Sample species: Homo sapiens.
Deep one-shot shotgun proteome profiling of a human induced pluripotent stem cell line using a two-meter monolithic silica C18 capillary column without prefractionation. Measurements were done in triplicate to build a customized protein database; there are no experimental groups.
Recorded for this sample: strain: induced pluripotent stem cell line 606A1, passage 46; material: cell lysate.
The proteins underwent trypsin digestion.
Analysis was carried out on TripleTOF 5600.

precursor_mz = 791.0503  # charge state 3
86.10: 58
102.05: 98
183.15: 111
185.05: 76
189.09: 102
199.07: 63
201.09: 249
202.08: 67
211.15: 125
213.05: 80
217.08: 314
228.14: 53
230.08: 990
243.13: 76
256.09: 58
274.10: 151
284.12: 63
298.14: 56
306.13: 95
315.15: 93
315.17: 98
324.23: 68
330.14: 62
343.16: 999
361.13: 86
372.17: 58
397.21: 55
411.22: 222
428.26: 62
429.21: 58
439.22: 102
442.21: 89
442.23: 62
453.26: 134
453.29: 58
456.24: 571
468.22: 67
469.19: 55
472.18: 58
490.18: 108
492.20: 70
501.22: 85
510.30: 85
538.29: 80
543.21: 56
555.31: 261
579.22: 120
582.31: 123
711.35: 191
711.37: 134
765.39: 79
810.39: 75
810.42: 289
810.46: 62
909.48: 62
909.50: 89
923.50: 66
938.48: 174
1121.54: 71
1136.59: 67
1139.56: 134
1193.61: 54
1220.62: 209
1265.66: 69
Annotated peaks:
  306.13 y3
  492.20 y5
  579.22 y6
  230.08 b2
  343.16 b3
  456.24 b4
  555.31 b5
  1265.66 b11
  201.09 y2-H2O
  213.05 b2-NH3
  439.22 b4-NH3
  538.29 b5-NH3
  202.08 a2
  315.17 a3
  183.15 internal PI-CO
  189.09 internal ES-CO
  199.07 internal ES-H2O
  211.15 internal PI
  217.08 internal ES
  228.14 internal NL
  256.09 internal SGE-H2O
  274.10 internal SGE
  330.14 internal QNS
  361.13 internal SGES
  429.21 internal VQNS
  501.22 internal LEEE
  711.35 internal PILEEE
  86.10 imm L/I
  102.05 imm E
Shortlist:
1. DNLIVPILEEEVQNSVSGESEA (prob. 90%)
PTMs: none
Formula: C100H163N25O41
Calculated monoisotopic mass: 2370.1438 Da
Error: -6.2 ppm
Explained intensity: 62%